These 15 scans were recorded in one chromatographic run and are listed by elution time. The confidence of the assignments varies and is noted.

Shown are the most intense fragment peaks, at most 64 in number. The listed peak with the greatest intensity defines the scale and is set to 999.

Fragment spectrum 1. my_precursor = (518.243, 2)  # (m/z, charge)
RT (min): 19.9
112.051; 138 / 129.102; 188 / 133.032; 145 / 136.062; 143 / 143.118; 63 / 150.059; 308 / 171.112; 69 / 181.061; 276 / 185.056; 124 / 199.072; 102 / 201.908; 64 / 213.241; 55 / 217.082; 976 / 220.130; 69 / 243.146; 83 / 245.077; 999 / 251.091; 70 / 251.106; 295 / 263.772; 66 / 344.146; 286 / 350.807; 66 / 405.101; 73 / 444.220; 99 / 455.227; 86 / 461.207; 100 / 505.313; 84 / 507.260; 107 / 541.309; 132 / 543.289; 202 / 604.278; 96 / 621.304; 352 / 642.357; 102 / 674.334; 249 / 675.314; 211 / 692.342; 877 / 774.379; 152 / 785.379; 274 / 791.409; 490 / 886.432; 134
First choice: DEVANKQTM (prob. 0.99)
Molecular formula: C41H70N12O17S | Precursor neutral mass: 1034.471 Da
Fragment annotation:
- 150.059: y1
- 251.106: y2
- 507.260: y4
- 621.304: y5
- 692.342: y6
- 791.409: y7
- 245.077: b2
- 344.146: b3
- 785.379: b7
- 886.432: b8
- 604.278: y5-NH3
- 674.334: y6-H2O
- 675.314: y6-NH3
- 774.379: y7-NH3
- 217.082: a2
- 143.118: internal VA-CO
- 171.112: internal VA
- 243.146: internal NK

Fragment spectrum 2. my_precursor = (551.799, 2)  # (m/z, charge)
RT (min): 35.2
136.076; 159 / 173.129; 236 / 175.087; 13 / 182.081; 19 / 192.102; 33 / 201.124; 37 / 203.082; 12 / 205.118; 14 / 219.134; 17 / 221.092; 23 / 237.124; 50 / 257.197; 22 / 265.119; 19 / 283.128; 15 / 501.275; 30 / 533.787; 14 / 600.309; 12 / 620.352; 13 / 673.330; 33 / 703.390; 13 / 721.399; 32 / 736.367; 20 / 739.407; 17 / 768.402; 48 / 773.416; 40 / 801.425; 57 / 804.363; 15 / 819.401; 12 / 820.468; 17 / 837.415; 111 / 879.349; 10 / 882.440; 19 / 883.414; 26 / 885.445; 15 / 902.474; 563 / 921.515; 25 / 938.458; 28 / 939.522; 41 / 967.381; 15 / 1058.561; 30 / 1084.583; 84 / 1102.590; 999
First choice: TVTKRFSTY (prob. 0.99)
Molecular formula: C50H79N13O15 | Precursor neutral mass: 1101.583 Da
Fragment annotation:
- 182.081: y1
- 283.128: y2
- 673.330: y5
- 801.425: y6
- 902.474: y7
- 501.275: y8++
- 201.124: b2
- 820.468: b7
- 921.515: b8
- 265.119: y2-H2O
- 885.445: y7-NH3
- 173.129: a2
- 1102.590: precursor
- 136.076: Imm-Y

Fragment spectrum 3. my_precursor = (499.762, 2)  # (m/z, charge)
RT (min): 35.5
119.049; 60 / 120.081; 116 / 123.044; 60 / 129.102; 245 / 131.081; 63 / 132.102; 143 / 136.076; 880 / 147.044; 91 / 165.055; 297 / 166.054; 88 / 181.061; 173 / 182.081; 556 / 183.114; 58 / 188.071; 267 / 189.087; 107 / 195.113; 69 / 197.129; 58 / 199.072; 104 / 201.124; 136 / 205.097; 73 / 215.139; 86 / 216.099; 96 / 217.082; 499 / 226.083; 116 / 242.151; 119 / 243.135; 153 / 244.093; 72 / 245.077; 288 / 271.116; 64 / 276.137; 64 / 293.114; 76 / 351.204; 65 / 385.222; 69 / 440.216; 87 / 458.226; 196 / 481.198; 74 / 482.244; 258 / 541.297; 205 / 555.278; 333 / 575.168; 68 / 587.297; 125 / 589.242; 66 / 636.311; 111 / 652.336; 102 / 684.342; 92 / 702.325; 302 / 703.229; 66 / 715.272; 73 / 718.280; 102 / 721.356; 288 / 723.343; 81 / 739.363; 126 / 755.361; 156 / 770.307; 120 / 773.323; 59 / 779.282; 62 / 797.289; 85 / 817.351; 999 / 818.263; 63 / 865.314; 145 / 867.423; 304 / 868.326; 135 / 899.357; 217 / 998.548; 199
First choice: KAEEPPSQL (prob. 0.99)
Molecular formula: C43H71N11O16 | Precursor neutral mass: 997.509 Da
Fragment annotation:
- 132.102: y1
- 541.297: y5
- 458.226: b4
- 555.278: b5
- 652.336: b6
- 739.363: b7
- 867.423: b8
- 242.151: y2-H2O
- 243.135: y2-NH3
- 183.114: b2-NH3
- 440.216: b4-H2O
- 721.356: b7-H2O

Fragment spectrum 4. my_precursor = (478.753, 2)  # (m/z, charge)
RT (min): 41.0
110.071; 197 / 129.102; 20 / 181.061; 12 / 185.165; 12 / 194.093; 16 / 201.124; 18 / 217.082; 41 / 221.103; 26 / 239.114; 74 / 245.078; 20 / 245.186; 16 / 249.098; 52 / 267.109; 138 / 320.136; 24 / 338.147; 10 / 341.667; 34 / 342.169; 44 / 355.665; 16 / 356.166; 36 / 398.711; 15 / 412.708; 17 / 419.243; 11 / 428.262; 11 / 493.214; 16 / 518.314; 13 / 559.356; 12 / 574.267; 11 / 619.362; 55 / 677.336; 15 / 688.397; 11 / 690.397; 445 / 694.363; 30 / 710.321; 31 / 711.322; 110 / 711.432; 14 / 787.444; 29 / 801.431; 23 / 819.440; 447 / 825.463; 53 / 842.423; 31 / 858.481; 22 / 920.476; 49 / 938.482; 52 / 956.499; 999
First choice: HEATVRLM (prob. 0.99)
Molecular formula: C40H69N13O12S | Precursor neutral mass: 955.491 Da
Fragment annotation:
- 419.243: y3
- 518.314: y4
- 619.362: y5
- 690.397: y6
- 819.440: y7
- 267.109: b2
- 338.147: b3
- 694.363: b6
- 801.431: y7-H2O
- 249.098: b2-H2O
- 320.136: b3-H2O
- 677.336: b6-NH3
- 239.114: a2
- 956.499: precursor
- 201.124: internal TV
- 428.262: internal ATVR
- 110.071: Imm-H

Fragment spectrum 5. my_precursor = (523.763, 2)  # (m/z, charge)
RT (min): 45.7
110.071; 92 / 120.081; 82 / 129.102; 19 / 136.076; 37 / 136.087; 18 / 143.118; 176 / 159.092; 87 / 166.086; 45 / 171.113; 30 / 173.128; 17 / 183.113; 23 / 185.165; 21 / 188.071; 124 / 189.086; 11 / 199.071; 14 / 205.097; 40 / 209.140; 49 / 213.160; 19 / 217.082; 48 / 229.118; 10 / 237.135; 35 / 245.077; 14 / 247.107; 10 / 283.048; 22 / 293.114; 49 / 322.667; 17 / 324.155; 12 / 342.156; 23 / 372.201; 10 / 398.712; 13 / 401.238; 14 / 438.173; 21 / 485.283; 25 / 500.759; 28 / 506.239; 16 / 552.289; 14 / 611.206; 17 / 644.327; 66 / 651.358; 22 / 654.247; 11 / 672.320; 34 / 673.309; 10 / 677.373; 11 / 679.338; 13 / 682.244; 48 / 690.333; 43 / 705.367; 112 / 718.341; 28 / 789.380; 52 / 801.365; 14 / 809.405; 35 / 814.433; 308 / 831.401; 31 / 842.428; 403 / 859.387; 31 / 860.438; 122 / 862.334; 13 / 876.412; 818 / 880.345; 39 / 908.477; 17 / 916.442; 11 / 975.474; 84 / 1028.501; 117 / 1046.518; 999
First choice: AVSARYGHW (prob. 0.99)
Molecular formula: C48H67N15O12 | Precursor neutral mass: 1045.511 Da
Fragment annotation:
- 205.097: y1
- 342.156: y2
- 718.341: y5
- 789.380: y6
- 876.412: y7
- 975.474: y8
- 171.113: b2
- 485.283: b5
- 705.367: b7
- 842.428: b8
- 859.387: y7-NH3
- 143.118: a2
- 677.373: a7
- 814.433: a8
- 1046.518: precursor
- 110.071: Imm-H
- 136.076: Imm-Y
- 159.092: Imm-W

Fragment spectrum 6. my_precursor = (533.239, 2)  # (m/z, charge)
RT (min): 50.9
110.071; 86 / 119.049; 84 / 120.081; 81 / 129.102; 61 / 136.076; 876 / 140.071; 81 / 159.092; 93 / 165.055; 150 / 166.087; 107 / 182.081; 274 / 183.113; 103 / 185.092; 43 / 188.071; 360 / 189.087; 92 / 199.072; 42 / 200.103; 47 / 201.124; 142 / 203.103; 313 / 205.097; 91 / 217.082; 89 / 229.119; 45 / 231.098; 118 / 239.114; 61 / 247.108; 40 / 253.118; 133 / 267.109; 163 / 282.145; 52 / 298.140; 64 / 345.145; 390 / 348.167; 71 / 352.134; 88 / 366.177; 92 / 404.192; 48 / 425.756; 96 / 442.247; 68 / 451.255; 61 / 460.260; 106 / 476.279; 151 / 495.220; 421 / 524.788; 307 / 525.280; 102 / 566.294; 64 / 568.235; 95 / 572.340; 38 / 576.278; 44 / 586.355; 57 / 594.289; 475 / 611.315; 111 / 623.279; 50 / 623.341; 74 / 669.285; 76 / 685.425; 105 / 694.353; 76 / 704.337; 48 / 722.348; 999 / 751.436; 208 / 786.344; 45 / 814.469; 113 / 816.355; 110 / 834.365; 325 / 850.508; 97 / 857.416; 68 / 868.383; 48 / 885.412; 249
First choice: EVAQQGTM[Oxidation]W (prob. 0.90)
Molecular formula: C45H68N12O16S | Precursor neutral mass: 1064.463 Da
Fragment annotation:
- 205.097: y1
- 352.134: y2
- 229.119: b2
- 282.145: b3-H2O
- 201.124: a2
- 159.092: Imm-W
Another precursor seems to contribute: DTVKKIESF/2 at m/z 533.79, with y1 166.087, b2 217.082, y2 253.118, b5 572.340, y5 623.341, b6 685.425, y6 751.436, b7 814.469, y7 850.508

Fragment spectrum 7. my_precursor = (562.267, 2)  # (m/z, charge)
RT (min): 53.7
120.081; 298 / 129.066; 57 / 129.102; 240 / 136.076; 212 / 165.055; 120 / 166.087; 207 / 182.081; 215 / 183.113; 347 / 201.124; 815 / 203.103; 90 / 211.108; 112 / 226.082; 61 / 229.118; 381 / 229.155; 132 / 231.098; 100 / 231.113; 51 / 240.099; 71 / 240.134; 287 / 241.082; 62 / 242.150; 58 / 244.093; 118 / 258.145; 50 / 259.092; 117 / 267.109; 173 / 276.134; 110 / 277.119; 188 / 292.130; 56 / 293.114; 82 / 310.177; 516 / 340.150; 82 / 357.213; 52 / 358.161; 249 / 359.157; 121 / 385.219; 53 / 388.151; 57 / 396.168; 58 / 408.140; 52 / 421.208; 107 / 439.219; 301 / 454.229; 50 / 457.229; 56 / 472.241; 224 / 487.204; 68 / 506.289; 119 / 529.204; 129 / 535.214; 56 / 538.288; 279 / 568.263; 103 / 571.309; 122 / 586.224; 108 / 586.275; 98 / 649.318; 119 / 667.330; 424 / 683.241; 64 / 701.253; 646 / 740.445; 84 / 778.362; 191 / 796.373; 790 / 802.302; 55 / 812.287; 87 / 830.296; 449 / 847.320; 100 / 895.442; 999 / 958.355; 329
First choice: TEQLVQDQY (prob. 0.99)
Molecular formula: C48H74N12O19 | Precursor neutral mass: 1122.519 Da
Fragment annotation:
- 182.081: y1
- 231.098: b2
- 359.157: b3
- 472.241: b4
- 571.309: b5
- 292.130: y2-H2O
- 293.114: y2-NH3
- 408.140: y3-NH3
- 535.214: y4-H2O
- 454.229: b4-H2O
- 203.103: a2
- 136.076: Imm-Y
Another precursor seems to contribute: EVVEEVEKY/2 at m/z 562.28, with b2 229.118, y2 310.177, y3 439.219, b4 457.229, y4 538.288, b5 586.275, y5 667.330, y6 796.373, y7 895.442

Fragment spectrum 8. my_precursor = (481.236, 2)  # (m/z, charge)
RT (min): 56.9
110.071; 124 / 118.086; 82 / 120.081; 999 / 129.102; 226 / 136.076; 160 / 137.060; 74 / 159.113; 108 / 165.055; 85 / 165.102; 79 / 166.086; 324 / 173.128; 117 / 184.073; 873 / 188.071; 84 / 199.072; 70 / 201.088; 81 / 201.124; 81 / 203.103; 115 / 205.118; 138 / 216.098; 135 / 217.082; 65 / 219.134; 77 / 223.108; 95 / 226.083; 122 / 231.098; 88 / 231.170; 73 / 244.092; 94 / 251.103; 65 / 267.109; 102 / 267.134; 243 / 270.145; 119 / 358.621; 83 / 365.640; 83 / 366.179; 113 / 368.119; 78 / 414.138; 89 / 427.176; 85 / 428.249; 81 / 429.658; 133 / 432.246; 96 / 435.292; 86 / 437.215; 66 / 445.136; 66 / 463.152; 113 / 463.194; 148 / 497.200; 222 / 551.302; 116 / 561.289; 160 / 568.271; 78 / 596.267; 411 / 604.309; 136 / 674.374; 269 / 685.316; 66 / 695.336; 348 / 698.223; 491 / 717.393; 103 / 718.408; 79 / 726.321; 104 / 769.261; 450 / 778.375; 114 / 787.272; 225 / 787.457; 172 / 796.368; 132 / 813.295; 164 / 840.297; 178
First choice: TEEHVVTF (prob. 0.98)
Molecular formula: C43H64N10O15 | Precursor neutral mass: 960.457 Da
Fragment annotation:
- 166.086: y1
- 267.134: y2
- 231.098: b2
- 497.200: b4
- 596.267: b5
- 695.336: b6
- 778.375: b7-H2O
- 203.103: a2
- 568.271: a5
- 366.179: internal EHV
- 110.071: Imm-H
- 120.081: Imm-F

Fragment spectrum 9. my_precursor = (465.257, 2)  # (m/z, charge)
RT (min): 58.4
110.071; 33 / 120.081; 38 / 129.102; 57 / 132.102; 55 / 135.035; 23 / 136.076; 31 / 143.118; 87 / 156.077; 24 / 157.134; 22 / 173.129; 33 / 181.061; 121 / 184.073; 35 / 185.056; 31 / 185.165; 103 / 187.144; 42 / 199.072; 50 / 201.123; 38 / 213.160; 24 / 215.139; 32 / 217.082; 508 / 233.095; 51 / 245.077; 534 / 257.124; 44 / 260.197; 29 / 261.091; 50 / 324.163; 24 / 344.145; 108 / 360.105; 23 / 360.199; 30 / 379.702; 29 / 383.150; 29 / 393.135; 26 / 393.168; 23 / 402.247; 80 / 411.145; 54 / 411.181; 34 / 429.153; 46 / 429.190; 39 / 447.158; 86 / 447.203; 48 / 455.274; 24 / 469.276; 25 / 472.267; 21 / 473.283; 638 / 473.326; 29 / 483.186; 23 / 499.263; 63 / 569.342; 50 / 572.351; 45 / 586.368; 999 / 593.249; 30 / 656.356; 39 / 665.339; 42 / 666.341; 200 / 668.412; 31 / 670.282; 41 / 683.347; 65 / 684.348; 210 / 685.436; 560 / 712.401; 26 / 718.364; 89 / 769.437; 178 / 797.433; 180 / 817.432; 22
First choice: DEVLANRL (prob. 0.99)
Molecular formula: C39H68N12O14 | Precursor neutral mass: 928.499 Da
Fragment annotation:
- 132.102: y1
- 402.247: y3
- 473.283: y4
- 586.368: y5
- 685.436: y6
- 245.077: b2
- 344.145: b3
- 455.274: y4-H2O
- 569.342: y5-NH3
- 668.412: y6-NH3
- 217.082: a2
- 185.165: internal VL-CO
- 213.160: internal VL

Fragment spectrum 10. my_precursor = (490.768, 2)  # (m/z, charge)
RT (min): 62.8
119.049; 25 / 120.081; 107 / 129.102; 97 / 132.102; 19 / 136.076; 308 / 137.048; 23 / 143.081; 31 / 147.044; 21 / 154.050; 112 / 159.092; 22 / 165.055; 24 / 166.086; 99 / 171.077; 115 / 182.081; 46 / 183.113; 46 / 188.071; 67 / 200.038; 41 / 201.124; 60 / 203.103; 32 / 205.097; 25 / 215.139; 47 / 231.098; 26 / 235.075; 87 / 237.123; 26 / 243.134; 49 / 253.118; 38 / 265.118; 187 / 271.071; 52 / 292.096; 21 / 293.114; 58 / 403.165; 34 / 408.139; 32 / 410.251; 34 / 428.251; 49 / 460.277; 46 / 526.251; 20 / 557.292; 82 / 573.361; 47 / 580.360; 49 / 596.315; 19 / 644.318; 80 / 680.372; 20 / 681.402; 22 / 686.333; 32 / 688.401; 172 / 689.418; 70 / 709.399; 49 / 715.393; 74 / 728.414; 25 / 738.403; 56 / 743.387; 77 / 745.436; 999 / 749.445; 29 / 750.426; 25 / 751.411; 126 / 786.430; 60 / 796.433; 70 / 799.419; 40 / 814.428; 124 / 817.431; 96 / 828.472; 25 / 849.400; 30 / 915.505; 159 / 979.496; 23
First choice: LELVSEKY (prob. 0.80)
Precursor neutral mass: 979.521 Da
Fragment annotation:
- 182.081: y1
- 526.251: y4
- 738.403: y6
- 243.134: b2
- 215.139: a2
- 136.076: Imm-Y
Another precursor seems to contribute: SM[Oxidation]GPVRVAF/2 at m/z 490.26, with y1 166.086, b2 235.075, y2 237.123, b3 292.096, b6 644.318, b7 743.387, y7 745.436, b8 814.428

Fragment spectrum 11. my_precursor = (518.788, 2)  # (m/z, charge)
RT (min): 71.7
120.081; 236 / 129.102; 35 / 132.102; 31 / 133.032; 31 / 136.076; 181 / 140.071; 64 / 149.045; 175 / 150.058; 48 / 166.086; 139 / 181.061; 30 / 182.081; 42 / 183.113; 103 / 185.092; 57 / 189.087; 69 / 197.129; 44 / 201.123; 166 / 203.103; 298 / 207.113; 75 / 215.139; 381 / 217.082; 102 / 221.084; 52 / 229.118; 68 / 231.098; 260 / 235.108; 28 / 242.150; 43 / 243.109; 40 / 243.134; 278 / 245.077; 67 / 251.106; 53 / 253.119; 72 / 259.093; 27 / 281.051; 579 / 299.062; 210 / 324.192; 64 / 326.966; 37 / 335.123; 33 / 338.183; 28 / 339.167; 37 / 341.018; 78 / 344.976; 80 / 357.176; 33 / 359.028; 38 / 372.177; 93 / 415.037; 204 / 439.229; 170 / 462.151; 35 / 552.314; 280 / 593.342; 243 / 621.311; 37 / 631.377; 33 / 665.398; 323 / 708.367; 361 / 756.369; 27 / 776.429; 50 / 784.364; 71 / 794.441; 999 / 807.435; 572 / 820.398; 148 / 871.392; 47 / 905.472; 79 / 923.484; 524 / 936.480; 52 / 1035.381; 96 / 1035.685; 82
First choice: IEELLTRY (prob. 0.99)
Molecular formula: C47H77N11O15 | Precursor neutral mass: 1035.561 Da
Fragment annotation:
- 182.081: y1
- 338.183: y2
- 439.229: y3
- 552.314: y4
- 665.398: y5
- 794.441: y6
- 923.484: y7
- 243.134: b2
- 372.177: b3
- 776.429: y6-H2O
- 905.472: y7-H2O
- 215.139: a2
- 136.076: Imm-Y
Another precursor seems to contribute: TEVDARLSF/2 at m/z 519.27, with y1 166.086, b2 231.098, y2 253.119, y5 593.342, y6 708.367, y7 807.435, y8 936.480

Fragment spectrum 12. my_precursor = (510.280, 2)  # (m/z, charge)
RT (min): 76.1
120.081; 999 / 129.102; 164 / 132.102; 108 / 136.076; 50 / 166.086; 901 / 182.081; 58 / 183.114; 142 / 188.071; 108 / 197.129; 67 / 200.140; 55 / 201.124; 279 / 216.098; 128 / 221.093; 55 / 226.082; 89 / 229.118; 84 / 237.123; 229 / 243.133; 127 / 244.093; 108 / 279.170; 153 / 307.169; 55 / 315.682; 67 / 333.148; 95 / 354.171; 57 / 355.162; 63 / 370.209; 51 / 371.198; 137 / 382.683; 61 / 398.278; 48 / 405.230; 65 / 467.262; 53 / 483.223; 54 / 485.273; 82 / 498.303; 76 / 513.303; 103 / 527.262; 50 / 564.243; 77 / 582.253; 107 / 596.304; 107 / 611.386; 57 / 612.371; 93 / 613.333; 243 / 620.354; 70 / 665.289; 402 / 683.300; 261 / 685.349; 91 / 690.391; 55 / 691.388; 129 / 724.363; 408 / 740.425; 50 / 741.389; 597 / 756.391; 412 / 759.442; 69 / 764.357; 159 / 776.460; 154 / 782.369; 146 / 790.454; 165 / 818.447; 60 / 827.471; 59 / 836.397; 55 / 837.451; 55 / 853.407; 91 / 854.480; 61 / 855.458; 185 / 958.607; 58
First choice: NEKLQQLF (prob. 0.60) or NEKLQQIF (prob. 0.35)
Precursor neutral mass: 1018.545 Da
Fragment annotation, taking the likeliest candidate:
- 166.086: y1
- 279.170: y2
- 776.460: y6
- 244.093: b2
- 485.273: b4
- 613.333: b5
- 307.169: b5++
- 741.389: b6
- 371.198: b6++
- 854.480: b7
- 759.442: y6-NH3
- 226.082: b2-H2O
- 355.162: b3-NH3
- 467.262: b4-H2O
- 596.304: b5-NH3
- 724.363: b6-NH3
- 837.451: b7-NH3
- 216.098: a2
- 370.209: internal LQQ
- 498.303: internal KLQQ
- 120.081: Imm-F
Another precursor seems to contribute: HEDSITVAF/2 at m/z 509.75, with y2 237.123, b5 582.253, b6 683.300, b7 782.369, b8 853.407

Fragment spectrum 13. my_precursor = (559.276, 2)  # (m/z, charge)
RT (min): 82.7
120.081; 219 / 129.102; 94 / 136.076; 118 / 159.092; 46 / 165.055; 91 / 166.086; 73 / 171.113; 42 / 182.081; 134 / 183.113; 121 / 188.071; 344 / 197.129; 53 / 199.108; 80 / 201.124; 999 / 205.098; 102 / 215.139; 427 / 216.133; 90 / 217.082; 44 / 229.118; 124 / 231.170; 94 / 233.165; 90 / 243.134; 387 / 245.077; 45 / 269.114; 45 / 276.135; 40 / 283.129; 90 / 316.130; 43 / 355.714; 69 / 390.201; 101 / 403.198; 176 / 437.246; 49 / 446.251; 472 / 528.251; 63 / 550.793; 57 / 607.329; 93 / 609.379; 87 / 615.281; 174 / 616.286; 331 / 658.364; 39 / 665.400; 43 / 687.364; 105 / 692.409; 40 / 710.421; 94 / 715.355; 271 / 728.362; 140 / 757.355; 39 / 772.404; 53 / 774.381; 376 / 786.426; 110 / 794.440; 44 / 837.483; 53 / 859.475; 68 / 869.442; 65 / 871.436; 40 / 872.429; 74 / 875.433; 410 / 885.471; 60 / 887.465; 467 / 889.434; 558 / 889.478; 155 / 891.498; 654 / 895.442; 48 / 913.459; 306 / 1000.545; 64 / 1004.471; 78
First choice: DLCQRVPTW (prob. 0.99)
Molecular formula: C49H76N14O14S | Precursor neutral mass: 1116.537 Da
Fragment annotation:
- 205.098: y1
- 403.198: y3
- 658.364: y5
- 786.426: y6
- 889.434: y7
- 229.118: b2
- 616.286: b5
- 715.355: b6
- 913.459: b8
- 895.442: b8-H2O
- 201.124: a2
- 687.364: a6
- 159.092: Imm-W

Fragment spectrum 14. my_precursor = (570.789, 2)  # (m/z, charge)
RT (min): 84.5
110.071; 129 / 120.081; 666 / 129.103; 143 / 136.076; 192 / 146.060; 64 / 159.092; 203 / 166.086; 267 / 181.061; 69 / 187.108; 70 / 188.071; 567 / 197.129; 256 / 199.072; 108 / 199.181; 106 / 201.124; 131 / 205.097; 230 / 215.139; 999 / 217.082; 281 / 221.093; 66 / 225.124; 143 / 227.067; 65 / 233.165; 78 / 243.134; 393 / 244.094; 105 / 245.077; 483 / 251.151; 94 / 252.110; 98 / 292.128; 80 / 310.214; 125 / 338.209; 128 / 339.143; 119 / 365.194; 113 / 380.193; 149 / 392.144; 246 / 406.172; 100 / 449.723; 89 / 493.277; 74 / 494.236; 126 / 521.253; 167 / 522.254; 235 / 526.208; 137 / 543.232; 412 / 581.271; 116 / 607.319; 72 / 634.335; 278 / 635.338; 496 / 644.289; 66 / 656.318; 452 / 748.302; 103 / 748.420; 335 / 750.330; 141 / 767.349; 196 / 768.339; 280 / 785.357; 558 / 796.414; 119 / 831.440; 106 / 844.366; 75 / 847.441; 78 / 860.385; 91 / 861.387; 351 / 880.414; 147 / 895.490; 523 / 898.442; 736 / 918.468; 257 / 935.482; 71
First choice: ELIEIHNSW (prob. 0.99)
Molecular formula: C52H77N13O16 | Precursor neutral mass: 1139.563 Da
Fragment annotation:
- 205.097: y1
- 292.128: y2
- 406.172: y3
- 543.232: y4
- 656.318: y5
- 785.357: y6
- 898.442: y7
- 449.723: y7++
- 243.134: b2
- 526.208: y4-NH3
- 767.349: y6-H2O
- 768.339: y6-NH3
- 225.124: b2-H2O
- 338.209: b3-H2O
- 831.440: b7-H2O
- 918.468: b8-H2O
- 215.139: a2
- 251.151: internal IH
- 252.110: internal HN
- 339.143: internal HNS
- 365.194: internal IHN
- 380.193: internal EIH
- 493.277: internal IEIH
- 494.236: internal EIHN
- 110.071: Imm-H
- 159.092: Imm-W

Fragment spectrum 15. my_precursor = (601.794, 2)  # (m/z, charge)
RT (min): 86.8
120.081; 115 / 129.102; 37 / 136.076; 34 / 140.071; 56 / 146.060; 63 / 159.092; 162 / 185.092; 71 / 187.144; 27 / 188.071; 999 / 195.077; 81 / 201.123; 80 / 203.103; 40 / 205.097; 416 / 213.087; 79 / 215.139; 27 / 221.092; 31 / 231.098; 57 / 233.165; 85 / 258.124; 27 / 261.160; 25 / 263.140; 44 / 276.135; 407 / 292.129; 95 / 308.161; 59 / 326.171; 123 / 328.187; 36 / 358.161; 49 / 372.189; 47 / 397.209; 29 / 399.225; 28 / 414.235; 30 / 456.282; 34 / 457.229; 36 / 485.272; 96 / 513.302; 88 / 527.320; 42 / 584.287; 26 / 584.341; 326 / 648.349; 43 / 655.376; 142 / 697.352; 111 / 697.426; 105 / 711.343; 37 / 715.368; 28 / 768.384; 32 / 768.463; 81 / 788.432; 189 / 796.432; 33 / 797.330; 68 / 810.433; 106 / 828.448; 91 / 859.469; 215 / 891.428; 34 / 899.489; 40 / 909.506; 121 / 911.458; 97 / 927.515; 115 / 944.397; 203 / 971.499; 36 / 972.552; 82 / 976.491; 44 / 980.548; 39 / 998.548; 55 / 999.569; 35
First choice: [Gln->pyro-Glu]-QTVDQRLSSW (prob. 0.99)
Molecular formula: C52H79N15O18 | Precursor neutral mass: 1201.573 Da
Fragment annotation:
- 205.097: y1
- 292.129: y2
- 648.349: y5
- 891.428: y7
- 213.087: b2
- 711.343: b6
- 911.458: b8
- 195.077: b2-H2O
- 185.092: a2
- 159.092: Imm-W
Another precursor seems to contribute: ETIAGKDLVAW/2 at m/z 601.83, with b2 231.098, y2 276.135, y7 788.432, b8 828.448, y8 859.469, b9 927.515, y9 972.552, b10 998.548

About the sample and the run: The origin of the sample is Homo sapiens. The sample: material: primary tumor tissue (large intestine); clinical group: colorectal adenocarcinoma; extract: HLA class I peptides (W6/32 immunoprecipitation). Proteolytic digestion was not part of the sample preparation. MS instrument: Orbitrap Ascend.